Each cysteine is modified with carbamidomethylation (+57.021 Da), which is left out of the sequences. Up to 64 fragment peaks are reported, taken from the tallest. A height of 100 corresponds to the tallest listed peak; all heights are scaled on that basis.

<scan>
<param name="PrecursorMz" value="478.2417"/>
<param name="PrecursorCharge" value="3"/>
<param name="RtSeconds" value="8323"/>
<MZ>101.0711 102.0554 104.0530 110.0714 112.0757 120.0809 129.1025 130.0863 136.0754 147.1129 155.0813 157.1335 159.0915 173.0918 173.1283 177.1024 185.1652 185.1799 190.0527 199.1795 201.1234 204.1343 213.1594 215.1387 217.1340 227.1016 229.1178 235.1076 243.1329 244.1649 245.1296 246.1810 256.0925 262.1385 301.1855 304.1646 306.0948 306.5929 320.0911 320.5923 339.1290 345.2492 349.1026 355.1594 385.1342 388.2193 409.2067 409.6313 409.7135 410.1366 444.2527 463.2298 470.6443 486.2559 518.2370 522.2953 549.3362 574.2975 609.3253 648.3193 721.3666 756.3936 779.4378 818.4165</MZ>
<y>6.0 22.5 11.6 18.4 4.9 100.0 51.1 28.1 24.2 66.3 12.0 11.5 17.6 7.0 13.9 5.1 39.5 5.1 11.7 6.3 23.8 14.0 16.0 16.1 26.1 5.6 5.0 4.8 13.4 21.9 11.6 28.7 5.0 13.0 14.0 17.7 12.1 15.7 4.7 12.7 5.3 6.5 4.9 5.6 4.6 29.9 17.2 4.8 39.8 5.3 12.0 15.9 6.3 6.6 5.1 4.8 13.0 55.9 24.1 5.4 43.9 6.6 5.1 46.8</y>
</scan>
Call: VLEDGTPFWSGPK [99%]
Molecular formula: C67H97N15O20
Calculated mass: 1431.7034 Da
Intensity explained: 60%
Backbone bonds with an ion: 8 of 12
Source protein: Ubiquitin-like modifier-activating enzyme 7 (UBA7, P41226)
Peak assignments: Imm-E (102.0554); Imm-F (120.0809); y1-H2O (129.1025); y1-NH3 (130.0863); y1 (147.1129); int GP (155.0813); Imm-W (159.0915); a2 (185.1652); b2 (213.1594); int LE-CO (215.1387); int PF-CO (217.1340); int LE (243.1329); y2 (244.1649); int PF (245.1296); y3 (301.1855); y4 (388.2193); y7 2+ (409.7135); int PFWS (518.2370); y5 (574.2975); y6 (721.3666); y7 (818.4165)

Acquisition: organism=Homo sapiens. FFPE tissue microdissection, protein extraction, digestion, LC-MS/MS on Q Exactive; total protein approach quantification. Recorded for this sample: material: colorectal tissue, microdissected cells (FFPE); clinical group: adenoma. The proteins were cleaved with trypsin. Acquired with HCD fragmentation.